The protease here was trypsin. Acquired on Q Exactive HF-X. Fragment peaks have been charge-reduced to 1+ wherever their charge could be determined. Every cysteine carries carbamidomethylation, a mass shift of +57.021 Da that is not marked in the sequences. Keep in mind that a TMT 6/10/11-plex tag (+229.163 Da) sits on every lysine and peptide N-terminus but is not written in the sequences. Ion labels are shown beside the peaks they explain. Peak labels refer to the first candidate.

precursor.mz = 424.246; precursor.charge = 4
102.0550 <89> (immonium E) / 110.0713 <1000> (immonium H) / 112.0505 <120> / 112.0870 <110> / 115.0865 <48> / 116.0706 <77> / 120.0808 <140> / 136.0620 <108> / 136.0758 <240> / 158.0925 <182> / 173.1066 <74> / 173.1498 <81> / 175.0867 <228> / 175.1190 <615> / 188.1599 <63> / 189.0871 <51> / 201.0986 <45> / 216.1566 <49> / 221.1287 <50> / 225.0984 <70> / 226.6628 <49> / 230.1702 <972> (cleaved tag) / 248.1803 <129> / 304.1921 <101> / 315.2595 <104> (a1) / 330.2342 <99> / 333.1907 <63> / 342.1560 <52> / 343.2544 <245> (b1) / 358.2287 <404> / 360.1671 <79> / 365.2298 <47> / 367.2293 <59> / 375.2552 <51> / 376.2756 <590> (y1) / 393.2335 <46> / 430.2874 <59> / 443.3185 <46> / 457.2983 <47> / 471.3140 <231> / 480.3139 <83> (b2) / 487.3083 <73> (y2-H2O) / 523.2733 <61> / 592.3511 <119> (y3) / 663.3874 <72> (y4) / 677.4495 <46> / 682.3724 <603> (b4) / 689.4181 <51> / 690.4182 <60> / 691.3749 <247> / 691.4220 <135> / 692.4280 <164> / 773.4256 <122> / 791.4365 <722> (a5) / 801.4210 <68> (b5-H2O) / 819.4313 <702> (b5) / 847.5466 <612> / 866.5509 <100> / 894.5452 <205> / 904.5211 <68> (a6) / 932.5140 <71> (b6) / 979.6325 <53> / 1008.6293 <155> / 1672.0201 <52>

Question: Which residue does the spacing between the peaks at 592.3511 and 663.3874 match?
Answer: The interval measures 71.0363 and matches alanine (A), residue mass 71.0371.

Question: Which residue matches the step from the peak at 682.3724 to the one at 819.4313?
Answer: The peaks are 137.0589 apart, matching histidine (H) with residue mass 137.0589.

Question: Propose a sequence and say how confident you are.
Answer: IHSDHLVASEK
Confidence in the match: 99%

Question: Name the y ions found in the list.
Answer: y1, y3 and y4.

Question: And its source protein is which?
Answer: Biogenesis of lysosome-related organelles complex 1 subunit 5 (BLOC1S5, Q8TDH9), residues 129 to 139.

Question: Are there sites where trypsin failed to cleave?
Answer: No site was missed.